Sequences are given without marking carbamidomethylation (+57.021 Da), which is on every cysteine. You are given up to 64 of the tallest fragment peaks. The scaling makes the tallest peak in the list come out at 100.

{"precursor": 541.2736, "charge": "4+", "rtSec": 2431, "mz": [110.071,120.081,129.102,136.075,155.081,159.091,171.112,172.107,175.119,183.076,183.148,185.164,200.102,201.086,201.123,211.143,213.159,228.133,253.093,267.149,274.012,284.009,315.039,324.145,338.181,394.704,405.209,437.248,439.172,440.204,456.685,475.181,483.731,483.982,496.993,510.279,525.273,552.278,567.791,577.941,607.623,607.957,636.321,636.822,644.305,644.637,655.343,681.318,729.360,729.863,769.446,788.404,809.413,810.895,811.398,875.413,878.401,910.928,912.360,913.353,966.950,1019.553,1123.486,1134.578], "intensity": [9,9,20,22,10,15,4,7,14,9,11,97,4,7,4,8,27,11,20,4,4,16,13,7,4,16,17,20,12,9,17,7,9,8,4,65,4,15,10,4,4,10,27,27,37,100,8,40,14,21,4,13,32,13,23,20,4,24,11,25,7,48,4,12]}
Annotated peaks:
  175.12 y1 +R
  338.18 y2 +Y
  437.25 y3 +V
  552.28 y4 +D
  681.32 y5 +E
  809.41 y6 +K
  405.21 y6^2
  1019.55 y8 +PI
  510.28 y8^2
  1134.58 y9 +D
  567.79 y9^2
  636.32 y10^2 +H
  729.36 y11^2 +W
  810.90 y12^2 +Y
  875.41 y13^2 +E
  910.93 y14^2 +A
  607.62 y14^3
  213.16 b2 +LV
  185.16 a2
  172.11 internal QA-CO
  183.08 internal AE-H2O
  183.15 internal PI-CO
  200.10 internal QA
  201.09 internal AE
  211.14 internal PI
  228.13 internal VQ
  253.09 internal HD
  324.15 internal WH
  439.17 internal WHD
  110.07 H immonium
  136.08 Y immonium
  159.09 W immonium
  607.96 y14^3 M+1
  636.82 y10^2 M+1
  729.86 y11^2 M+1
  811.40 y12^2 M+1
Rank 1: LVQAEYWHDPIKEDVYR via the M+1 peak [highly likely, 90%]
Molecular formula: C100H145N25O29
Calculated monoisotopic mass: 2160.0640 Da
Bond coverage: 14 of 16
Protein match: Palmitoyl-protein thioesterase 1 (PPT1, P50897)
Taxon: Homo sapiens
Stretches of unproven order: L1-V2, P10-I11

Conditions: The sample analysed here came from Homo sapiens. Digestion of the proteins employed trypsin. Precursor fragmentation: HCD.